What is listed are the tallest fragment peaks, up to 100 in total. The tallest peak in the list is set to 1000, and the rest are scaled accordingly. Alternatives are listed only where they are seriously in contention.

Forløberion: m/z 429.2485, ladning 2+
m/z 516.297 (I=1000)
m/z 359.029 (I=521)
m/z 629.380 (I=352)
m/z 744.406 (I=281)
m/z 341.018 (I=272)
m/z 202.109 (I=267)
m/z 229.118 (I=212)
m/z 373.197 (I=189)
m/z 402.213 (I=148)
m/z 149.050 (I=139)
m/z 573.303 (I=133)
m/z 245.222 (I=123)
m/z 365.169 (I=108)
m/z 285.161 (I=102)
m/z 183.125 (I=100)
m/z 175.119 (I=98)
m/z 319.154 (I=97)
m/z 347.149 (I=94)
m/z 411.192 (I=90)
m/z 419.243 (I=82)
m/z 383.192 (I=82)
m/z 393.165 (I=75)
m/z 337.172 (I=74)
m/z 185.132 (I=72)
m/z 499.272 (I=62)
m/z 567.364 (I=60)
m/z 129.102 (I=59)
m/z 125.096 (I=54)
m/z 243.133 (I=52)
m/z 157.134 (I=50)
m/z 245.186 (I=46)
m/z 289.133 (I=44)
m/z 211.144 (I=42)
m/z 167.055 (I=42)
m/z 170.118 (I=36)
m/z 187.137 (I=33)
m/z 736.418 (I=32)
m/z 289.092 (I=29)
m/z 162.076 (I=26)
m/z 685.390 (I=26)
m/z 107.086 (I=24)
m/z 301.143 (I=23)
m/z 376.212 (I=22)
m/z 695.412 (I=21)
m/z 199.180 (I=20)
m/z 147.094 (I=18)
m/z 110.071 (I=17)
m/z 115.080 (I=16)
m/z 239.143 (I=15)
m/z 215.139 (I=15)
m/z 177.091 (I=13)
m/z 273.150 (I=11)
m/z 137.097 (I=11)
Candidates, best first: {"LDLPLMR": 0.98}
Modifications: none
Chemical formula: C38H68N10O10S
Fragment annotation: y1 = 175.119; internal LP = 211.144; b2 = 229.118; y2-NH3 = 289.133; y3-NH3 = 402.213; y3 = 419.243; y4-NH3 = 499.272; y4 = 516.297; y5 = 629.380; y6 = 744.406

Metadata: The protein sample was treated with trypsin for digestion.